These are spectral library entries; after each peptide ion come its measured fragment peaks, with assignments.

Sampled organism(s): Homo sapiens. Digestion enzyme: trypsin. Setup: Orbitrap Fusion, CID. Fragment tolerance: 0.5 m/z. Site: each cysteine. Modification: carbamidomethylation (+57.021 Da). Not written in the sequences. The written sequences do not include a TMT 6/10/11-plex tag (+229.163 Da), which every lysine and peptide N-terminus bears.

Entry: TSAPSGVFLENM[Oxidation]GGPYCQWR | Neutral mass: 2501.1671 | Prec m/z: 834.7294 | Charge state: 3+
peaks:
489.3		523 y(3) or b(3)
585.4		293
586.3		209
639.3		168
649.2		511 y(4)
650.2		205 y(4) iso1
673.2		194 b(5)
698.6		191
708.1		208
730.3		213 b(6)
731.6		158
740.6		999 b(12)(2+)
764.1		229 y(12)(2+)
769.4		155
789.2		206
797.1		290
799.7		257
801.2		205
802.7		291
808.1		655
813.6		762
817.2		262
818.8		156
822.8		244
826.1		231
909.2		391 y(6)
910.5		243
927.4		242 b(16)(2+)
966.2		221 y(7)
976.2		295 b(8)
1023.1		411 y(8)
1024.1		243 y(8) iso1
1029.2		185
1030.6		307
1044.3		176
1084.2		220
1089.2		170
1164.6		648 b(19)(2+)
1165.5		416
1218.4		174 b(10)
$$$$
Posterior probability: 0.99

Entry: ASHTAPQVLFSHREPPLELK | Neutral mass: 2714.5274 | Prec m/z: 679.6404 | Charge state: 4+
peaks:
304.8		119
376.4		133 y(1)
462.1		240 b(7)(2+)
463.6		545 y(6)(2+)
489.4		139 y(2)
497.6		135
511.8		392
568.3		257
598.0		131 b(14)(3+)
603.0		112
608.3		91 b(4)-H2O
618.4		125 y(3)
626.4		168 b(4)
630.5		176
641.7		91 b(10)(2+) or y(14)(3+)
647.5		122
653.5		673
655.3		179
658.7		329
662.2		285
663.9		288
665.3		91
668.1		257
671.0		154
697.4		647 b(5)
698.6		179
718.3		439 y(10)(2+)
731.5		105 y(4)
743.5		203
766.2		90
781.0		91 b(19)(3+)
791.7		999 y(11)(2+)
848.3		913 y(12)(2+)
854.5		95
896.1		267 b(14)(2+)
897.5		451 y(13)(2+)
898.4		178
925.4		106 y(6)
961.7		92 y(14)(2+)
1010.3		520 y(15)(2+)
$$$$
Posterior probability: 0.99

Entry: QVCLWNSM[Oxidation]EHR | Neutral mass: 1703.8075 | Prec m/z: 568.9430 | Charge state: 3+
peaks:
309.4		39
312.3		57 y(2)
358.3		42 b(1)
376.4		41
386.6		38
395.3		46 y(6)(2+)
441.3		44 y(3)
447.8		40
457.4		76 b(2)
459.0		141 b(5)(2+)
479.8		66
488.4		90 y(7)(2+)
524.3		46
526.4		67
533.8		127
535.9		48
537.0		514
538.8		43
542.1		420
547.8		999
551.0		111
552.8		40
554.3		91
557.4		164
560.1		191
588.3		50 y(4)
611.3		53
617.3		173 b(3)
675.2		162 y(5)
725.3		74
730.3		495 b(4)
731.4		64 b(4) iso1
734.2		46
751.9		41
766.0		109 b(10)(2+)
772.2		60
789.2		251 y(6)
790.2		54 y(6) iso1
916.6		101 b(5)
975.1		63
$$$$
Posterior probability: 0.99

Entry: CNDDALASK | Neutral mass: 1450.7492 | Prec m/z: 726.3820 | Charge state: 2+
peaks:
230.2		50
376.4		68 y(1)
463.2		117 y(2)
504.4		53
534.4		134 y(3)
618.3		48
619.2		360 b(3)
647.3		132 y(4)
662.3		196
665.6		56
673.0		366
680.8		73
694.3		999
696.2		89
699.5		134
701.5		67 y(5)-NH3
703.3		128
704.8		238
706.2		162
708.4		210
710.3		207
711.3		133
713.8		58
714.9		108
715.5		82
717.4		408 p-H2O(2+)
718.4		478 y(5)
734.2		264 b(4)
805.1		98 b(5)
833.5		315 y(6)
893.5		64
918.1		95
989.2		73 b(7)
1062.3		51
1222.3		63
1293.4		59
1294.4		227
1295.4		105
1296.4		83
1297.4		82
$$$$
Posterior probability: 0.99

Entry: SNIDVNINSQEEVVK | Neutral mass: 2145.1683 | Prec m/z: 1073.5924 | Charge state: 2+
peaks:
376.3		324 y(1)
475.4		233 y(2)
516.3		133 a(3)
574.4		151 y(3)
659.3		999 b(4)
660.4		372 b(4) iso1
703.4		171 y(4)
758.4		241 b(5)
759.3		139 b(5) iso1
872.3		323 b(6)
873.3		195 b(6) iso1
985.3		281 b(7)
986.2		259
1002.2		155
1021.3		258
1030.5		195 y(7)-NH3
1038.2		132
1041.9		412
1047.3		323 y(7)
1048.4		184 y(7) iso1
1052.2		271
1056.0		379
1056.8		171
1058.5		143
1065.5		232 p-NH3(2+)
1099.3		134
1161.4		257 y(8)
1162.4		331
1275.6		199
1388.7		335 y(10)
1389.8		556
1487.9		390 y(11)
1488.9		643
1573.9		199
1604.0		330
1672.9		290
1771.0		135 b(14)
1772.0		446
1990.9		210
1991.9		260
$$$$
Posterior probability: 0.99

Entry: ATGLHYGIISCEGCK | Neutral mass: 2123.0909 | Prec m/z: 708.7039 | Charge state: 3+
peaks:
355.5		297 b(5)(2+)
376.5		104 y(1)
437.1		181 b(6)(2+)
459.6		62
465.5		978 b(7)(2+)
508.1		579
522.1		999 b(8)(2+)
536.4		104 y(2)
547.1		144
564.6		200
572.5		334 b(4)
578.6		649 b(9)(2+)
593.4		412 y(3)
594.5		68 y(3) iso1
613.1		312 b(10)-H2O(2+)
622.0		272 b(10)(2+)
647.8		68
672.6		86
673.8		88
676.5		181
678.8		67
682.4		679
685.0		63
687.3		205
688.8		72
691.0		73
693.1		267 b(11)-H2O(2+)
696.8		63
699.7		69 y(10)-H2O(2+)
721.0		100
722.4		249 y(4)
766.6		433 b(12)(2+)
795.1		143 b(13)(2+)
875.0		150 b(14)(2+)
882.3		286 y(5)
883.5		87
969.6		975 y(6)
1082.2		301
1083.3		131
1252.3		80
$$$$
Posterior probability: 0.99